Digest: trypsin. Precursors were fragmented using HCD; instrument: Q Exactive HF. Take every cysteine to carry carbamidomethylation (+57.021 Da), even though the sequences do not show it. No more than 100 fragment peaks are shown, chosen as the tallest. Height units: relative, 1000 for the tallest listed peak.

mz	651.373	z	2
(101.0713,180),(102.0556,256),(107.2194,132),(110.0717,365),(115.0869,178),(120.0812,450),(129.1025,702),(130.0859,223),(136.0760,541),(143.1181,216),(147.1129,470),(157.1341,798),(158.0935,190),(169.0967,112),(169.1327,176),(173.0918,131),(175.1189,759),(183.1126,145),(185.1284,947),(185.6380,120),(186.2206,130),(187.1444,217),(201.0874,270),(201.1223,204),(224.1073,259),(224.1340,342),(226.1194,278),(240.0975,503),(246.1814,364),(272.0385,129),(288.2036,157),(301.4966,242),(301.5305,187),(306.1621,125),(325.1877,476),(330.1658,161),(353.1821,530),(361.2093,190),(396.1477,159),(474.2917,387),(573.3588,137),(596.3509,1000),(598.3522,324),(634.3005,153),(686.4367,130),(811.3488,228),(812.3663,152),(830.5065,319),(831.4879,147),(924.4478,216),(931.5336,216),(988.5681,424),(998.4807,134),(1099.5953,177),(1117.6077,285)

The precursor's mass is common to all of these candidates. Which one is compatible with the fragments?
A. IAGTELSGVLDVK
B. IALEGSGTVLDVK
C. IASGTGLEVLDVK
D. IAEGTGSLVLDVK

D, sequence IAEGTGSLVLDVK.

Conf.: almost certain
Assignments: 185.1284 = b_2+, 157.1341 = a_2+, 129.1025 = y_1-H2O+, 353.1821 = b_4-H2O+, 147.1129 = y_1+, 988.5681 = y_10+, 474.2917 = y_4+, 246.1814 = y_2+, 830.5065 = y_8+, 1117.6077 = y_11+, 102.0556 = imm E, 130.0859 = y_1-NH3+, 931.5336 = y_9+, 361.2093 = y_3+, 1099.5953 = y_11-H2O+, 573.3588 = y_5+, 686.4367 = y_6+